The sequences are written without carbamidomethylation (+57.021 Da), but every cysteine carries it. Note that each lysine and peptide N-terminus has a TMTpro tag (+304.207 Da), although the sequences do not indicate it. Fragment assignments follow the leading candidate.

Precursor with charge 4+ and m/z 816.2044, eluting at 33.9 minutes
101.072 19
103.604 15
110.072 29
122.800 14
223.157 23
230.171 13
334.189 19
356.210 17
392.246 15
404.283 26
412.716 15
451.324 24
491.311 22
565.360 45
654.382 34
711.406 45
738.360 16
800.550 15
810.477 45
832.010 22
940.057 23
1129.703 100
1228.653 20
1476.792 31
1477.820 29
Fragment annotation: {"451.32": "y1", "1129.70": "y7", "565.36": "y7++", "832.01": "y12++", "392.25": "b1", "491.31": "b2", "654.38": "b3", "711.41": "b4", "810.48": "b5", "800.55": "y4-NH3", "334.19": "internal PVH", "101.07": "Imm-Q", "110.07": "Imm-H"}
Rank 1: SVYGVTDETQSQSPVHIPSQPIRK
Reliability: 90%
Not ruled out: nothing close
Elemental formula: C131[13C]14H235N35[15N]4O45; Theoretical neutral mass: 3260.7650 Da; Precursor mass error: +7.2 ppm; Cleavages seen: 8 of 23; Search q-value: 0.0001; Observed mass: 3260.788 Da; Stretches of unproven order: T6-Q12, S13-I17, P18-R23

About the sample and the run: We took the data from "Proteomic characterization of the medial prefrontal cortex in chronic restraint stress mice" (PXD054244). The sample derives from Mus musculus. Protease used: trypsin. Mass spectrometer used: Orbitrap Fusion Lumos.